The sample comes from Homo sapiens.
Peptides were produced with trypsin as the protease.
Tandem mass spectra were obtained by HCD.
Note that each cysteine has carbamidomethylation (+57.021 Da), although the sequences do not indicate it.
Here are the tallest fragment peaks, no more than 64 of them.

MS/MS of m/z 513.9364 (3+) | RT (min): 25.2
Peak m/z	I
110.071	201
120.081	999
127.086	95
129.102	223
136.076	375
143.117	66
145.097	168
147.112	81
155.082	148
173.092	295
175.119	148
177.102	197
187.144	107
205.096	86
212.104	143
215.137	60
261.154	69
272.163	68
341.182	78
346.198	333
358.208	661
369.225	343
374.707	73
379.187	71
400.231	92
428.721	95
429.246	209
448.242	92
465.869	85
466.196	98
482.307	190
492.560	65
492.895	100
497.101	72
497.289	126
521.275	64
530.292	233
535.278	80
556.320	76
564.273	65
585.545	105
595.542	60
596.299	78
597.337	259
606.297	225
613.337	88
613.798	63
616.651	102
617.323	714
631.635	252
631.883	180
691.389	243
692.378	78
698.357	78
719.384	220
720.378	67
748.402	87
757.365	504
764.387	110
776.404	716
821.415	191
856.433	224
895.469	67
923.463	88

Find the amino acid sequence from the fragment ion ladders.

At charge 3+, a precursor m/z of 513.9364 gives a neutral mass of 1538.787 Da.

y-ion series, C-terminus onward, starting at 19.018 (water plus a proton):
y1 147.112: +128.094 = K
y2 261.154: +114.042 = N
y3 358.208: +97.054 = P
y4 429.246: +71.038 = A
y5 530.292: +101.046 = T
y6 617.323: +87.031 = S
y7 764.387: +147.064 = F
y8 821.415: +57.028 = G
Delta (MH+ - last y): 718.38 = a gap that this step does not resolve

b fragments, read from the N-terminus, starting with one proton (1.007):
b 606.297: +605.290 = a gap that this step does not resolve
b 719.384: +113.087 = L/I
b 776.404: +57.020 = G
b 923.463: +147.059 = F

These singly charged ions give only part of the sequence: {605.290}LGFSTAPNK. Any L could be I.

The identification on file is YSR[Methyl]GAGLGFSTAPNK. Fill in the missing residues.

605.290 = YSR[Methyl]GAG (calculated 605.292)
Whole peptide: calculated 1538.784 Da, measured 1538.787.

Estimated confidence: 0.99
Annotated peaks:
* 147.112 = y1 +K
* 261.154 = y2 +N
* 358.208 = y3 +P
* 429.246 = y4 +A
* 530.292 = y5 +T
* 617.323 = y6 +S
* 764.387 = y7 +F
* 821.415 = y8 +G
* 606.297 = b6
* 719.384 = b7 +L
* 776.404 = b8 +G
* 923.463 = b9 +F
* 129.102 = y1-H2O
* 341.182 = y3-NH3
* 691.389 = a7
* 177.102 = int. GF-CO
* 205.096 = int. GF
* 212.104 = int. PN
* 120.081 = imm F
* 136.076 = imm Y
Likely interfering peptide: TAVCDIPPR, 2+, precursor 514.76. Ions: b2 173.092, y1 175.119, y3 369.225, y4 482.307, y5 597.337, y6 757.365, y7 856.433